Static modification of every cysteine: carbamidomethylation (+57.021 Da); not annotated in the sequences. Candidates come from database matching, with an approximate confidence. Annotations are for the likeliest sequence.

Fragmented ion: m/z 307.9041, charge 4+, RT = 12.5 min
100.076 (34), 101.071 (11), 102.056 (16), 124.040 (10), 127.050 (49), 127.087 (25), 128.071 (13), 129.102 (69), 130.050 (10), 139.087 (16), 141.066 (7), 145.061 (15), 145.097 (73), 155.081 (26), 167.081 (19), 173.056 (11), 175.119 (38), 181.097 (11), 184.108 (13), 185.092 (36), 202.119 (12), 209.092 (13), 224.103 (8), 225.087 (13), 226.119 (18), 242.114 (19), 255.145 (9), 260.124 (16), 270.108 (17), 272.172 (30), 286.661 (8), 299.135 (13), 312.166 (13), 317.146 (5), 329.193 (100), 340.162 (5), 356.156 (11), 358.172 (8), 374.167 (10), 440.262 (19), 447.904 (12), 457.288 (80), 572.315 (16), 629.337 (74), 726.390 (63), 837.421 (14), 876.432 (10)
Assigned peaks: nothing assigned
Candidates: none found
Measured neutral mass: 1227.587 Da

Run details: The sample originates from Equus caballus. Sample details: material: superficial digital flexor tendon fascicles; time: 0-1 month. Digestion enzyme: trypsin. Tandem mass spectra were obtained on Q Exactive.